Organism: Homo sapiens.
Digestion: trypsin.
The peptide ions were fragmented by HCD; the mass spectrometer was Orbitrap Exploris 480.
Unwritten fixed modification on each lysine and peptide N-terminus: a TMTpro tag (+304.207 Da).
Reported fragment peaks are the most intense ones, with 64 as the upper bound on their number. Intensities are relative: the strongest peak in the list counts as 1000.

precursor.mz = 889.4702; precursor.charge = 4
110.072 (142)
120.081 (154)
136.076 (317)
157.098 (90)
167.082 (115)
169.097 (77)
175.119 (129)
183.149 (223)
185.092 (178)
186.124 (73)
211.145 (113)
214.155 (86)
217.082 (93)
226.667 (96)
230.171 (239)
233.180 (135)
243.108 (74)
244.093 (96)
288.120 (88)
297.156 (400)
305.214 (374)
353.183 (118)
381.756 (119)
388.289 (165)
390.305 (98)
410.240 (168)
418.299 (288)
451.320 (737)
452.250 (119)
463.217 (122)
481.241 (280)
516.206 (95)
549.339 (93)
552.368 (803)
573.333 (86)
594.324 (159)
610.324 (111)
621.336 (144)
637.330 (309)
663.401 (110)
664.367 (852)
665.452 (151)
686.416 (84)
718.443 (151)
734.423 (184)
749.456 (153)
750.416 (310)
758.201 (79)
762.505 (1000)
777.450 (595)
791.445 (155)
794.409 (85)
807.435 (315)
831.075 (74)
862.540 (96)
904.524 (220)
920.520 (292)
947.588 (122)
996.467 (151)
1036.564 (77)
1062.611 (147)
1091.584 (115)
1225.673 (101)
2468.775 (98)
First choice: M(+15.99)GQLGLGNQTDAVPSPAQIMYN(+0.98)GQPITK
Estimated confidence: high, 90%
Modifications: oxidation on M1 and deamidation on N22 | Calculated monoisotopic mass: 3553.8406 Da | Backbone bonds with an ion: 13 of 27 | Protein's organism: Homo sapiens | Neutral mass: 3553.852 Da | Order taken from the database: G2-Q3, G7-N8, Q9-M20, G23-Q24
Marked peaks:
ion	m/z
y1	451.320
y2	552.368
y3	665.452
y4	762.505
y4^2	381.756
y6	947.588
y7	1062.611
y8	1225.673
b1	452.250
b3	637.330
b4	750.416
b5	807.435
b6	920.520
b8	1091.584
b3-64	573.333
b4-64	686.416
int TDA	288.120
int PAQ	297.156
int PSPA	353.183
int PAQI	410.240
int PSPAQ	481.241
int PSPAQI	594.324
imm Y	136.076
cleaved tag	305.214